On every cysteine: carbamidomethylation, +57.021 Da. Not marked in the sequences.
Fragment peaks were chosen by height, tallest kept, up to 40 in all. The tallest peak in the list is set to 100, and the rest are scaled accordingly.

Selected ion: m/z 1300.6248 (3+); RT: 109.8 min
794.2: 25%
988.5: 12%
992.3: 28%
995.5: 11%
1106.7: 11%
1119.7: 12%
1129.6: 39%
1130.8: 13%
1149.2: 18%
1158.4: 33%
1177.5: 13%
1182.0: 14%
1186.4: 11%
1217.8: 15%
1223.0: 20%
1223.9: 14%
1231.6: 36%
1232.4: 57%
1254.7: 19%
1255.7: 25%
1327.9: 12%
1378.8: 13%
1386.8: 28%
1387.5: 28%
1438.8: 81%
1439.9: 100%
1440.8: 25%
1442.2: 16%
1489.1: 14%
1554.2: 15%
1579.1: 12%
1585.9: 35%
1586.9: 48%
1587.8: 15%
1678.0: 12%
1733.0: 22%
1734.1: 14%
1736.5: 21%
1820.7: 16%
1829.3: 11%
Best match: SQDVNELSKQPTPDKAEDNAFFPSPYSLSQYTAPK, probable
Modifications: none
Calculated monoisotopic mass: 3898.8537 Da
Explained intensity: 39%
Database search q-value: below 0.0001
Protein match: Protein/nucleic acid deglycase HchA (hchA, A6QEK3)
Position in protein: 2-36
Organism: Staphylococcus aureus
Precursor neutral mass: 3898.853 Da
Order not fixed by the main ion series: S1-N5, E6-Q10, P11-D18, N19-A20, P23-S24, P25-L28, S29-A33, P34-K35
Annotated peaks:
1438.8	y13
1129.6	b10
1231.6	b22 2+
1585.9	y14
1158.4	b21 2+
992.3	b18 2+
1733.0	y15
1254.7	y11
1149.2	b21-H2O 2+
1554.2	b28 2+
1734.1	y15 M+1
1130.8	b10 M+1
1119.7	y30 3+
1829.3	b33 2+

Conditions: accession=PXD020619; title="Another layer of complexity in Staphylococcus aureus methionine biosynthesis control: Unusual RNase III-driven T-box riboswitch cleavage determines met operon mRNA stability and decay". Organism of origin: Staphylococcus aureus subsp. aureus str. Newman. The proteins underwent trypsin digestion. Fragmented by CID. MS2 resolution: low (0.5 m/z tolerance).